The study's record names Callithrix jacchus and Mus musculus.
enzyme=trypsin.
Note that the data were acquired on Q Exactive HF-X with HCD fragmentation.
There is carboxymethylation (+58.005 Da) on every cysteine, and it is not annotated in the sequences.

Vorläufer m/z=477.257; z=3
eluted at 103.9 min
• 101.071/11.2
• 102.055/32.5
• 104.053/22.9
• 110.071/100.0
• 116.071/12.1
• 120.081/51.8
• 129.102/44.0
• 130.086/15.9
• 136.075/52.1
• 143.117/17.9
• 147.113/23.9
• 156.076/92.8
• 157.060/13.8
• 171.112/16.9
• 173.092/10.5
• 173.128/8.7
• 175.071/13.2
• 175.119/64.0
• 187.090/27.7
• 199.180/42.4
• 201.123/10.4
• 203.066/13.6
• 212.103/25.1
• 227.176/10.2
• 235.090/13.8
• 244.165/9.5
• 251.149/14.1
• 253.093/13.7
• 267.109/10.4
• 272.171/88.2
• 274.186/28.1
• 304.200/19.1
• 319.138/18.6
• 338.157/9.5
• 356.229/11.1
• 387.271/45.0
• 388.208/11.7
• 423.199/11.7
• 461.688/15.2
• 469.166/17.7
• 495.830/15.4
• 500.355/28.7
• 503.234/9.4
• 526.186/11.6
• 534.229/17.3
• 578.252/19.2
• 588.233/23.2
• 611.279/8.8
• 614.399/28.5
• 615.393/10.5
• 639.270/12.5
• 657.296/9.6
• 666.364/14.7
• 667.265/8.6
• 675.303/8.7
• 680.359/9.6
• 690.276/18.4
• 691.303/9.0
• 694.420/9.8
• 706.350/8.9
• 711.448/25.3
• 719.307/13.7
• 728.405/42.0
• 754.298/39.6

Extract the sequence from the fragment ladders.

The neutral mass calculated from the precursor m/z 477.257 and charge 3+ is 1428.749 Da.

The y-ion series, read from the C-terminus, with a start of 19.018 (water plus a proton):
y1 175.119: +156.101 = R
y2 274.186: +99.067 = V
y3 387.271: +113.085 = L/I
y4 500.355: +113.084 = L/I
y5 614.399: +114.044 = N
y6 711.448: +97.049 = P
From the final y ion to the full peptide (MH+): 718.31 = residues left unassigned

Reading from the N-terminal end, the b series starts at a proton (1.007):
b2 251.149: +250.142 = a gap (could be H + L/I, in either order)
b3 388.208: +137.059 = H
b4 503.234: +115.026 = D
b6 719.307: +216.073 = a gap (could be D + T, or E + S, in either order)

Together the steps give <250.142>HD<216.073>PNLLVR, with each open stretch written as its mass. Each L may be isoleucine.

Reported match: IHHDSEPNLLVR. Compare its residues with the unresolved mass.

The gap of 250.142 is IH, calculated 250.143.
The gap of 216.073 is SE, calculated 216.075.
Total: 1428.747 Da calculated, 1428.749 Da from the precursor.

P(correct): 99%
What each peak is: [(175.119, "y1 +R"), (274.186, "y2 +V"), (387.271, "y3 +L"), (500.355, "y4 +L"), (614.399, "y5 +N"), (711.448, "y6 +P"), (356.229, "y6^2"), (251.149, "b2 +IH"), (388.208, "b3 +H"), (503.234, "b4 +D"), (719.307, "b6 +SE"), (694.420, "y6-NH3"), (469.166, "internal HDSE"), (102.055, "imm. E"), (110.071, "imm. H")]